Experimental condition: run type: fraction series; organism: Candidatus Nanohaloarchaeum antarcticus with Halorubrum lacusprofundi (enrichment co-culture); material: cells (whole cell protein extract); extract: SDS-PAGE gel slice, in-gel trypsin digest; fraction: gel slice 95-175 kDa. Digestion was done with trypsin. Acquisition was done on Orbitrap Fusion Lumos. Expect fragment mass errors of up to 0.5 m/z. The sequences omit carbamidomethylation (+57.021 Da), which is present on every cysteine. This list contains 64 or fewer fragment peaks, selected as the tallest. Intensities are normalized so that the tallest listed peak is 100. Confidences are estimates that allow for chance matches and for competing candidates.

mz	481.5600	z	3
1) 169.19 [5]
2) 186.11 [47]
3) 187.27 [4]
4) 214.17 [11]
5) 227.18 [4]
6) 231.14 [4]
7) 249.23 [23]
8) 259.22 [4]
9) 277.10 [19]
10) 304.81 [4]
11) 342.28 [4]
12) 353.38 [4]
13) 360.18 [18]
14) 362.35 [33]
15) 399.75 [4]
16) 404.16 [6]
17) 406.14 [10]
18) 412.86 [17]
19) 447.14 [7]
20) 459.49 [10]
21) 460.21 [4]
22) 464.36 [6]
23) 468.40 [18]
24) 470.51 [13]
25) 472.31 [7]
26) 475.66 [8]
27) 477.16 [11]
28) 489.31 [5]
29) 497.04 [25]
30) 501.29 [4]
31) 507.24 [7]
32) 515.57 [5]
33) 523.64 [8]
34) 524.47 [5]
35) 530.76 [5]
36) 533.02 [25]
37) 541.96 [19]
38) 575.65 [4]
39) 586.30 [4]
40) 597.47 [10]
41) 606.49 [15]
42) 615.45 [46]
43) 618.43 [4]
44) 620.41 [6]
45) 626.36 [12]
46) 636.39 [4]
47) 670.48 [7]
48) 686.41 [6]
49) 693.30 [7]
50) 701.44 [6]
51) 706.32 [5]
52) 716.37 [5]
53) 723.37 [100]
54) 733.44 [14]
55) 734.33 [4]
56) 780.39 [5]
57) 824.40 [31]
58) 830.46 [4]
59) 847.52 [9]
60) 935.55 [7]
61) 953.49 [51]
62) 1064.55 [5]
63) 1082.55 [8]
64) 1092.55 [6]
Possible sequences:
1. NVFEETPEHANR, probability 0.99
PTMs: none | Precursor mass error: -0.3 ppm | Share of listed intensity explained: 62% | Cleavages seen: 8 of 11 | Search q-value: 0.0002 | Order not fixed by the main ion series: N1-V2, A10-R12
Ion assignments: 723.37 = y6, 953.49 = y8, 186.11 = a2, 615.45 = y10^2, 362.35 = y6^2, 824.40 = y7, 249.23 = y4^2, 541.96 = y9^2, 468.40 = y8-H2O^2, 360.18 = y3, 412.86 = y7^2, 606.49 = y10-H2O^2, 626.36 = y5, 214.17 = b2, 477.16 = y8^2, 1082.55 = y9, 475.66 = precursor-H2O^3, 472.31 = b4-H2O, 706.32 = y6-NH3, 1064.55 = y9-H2O, 342.28 = y3-H2O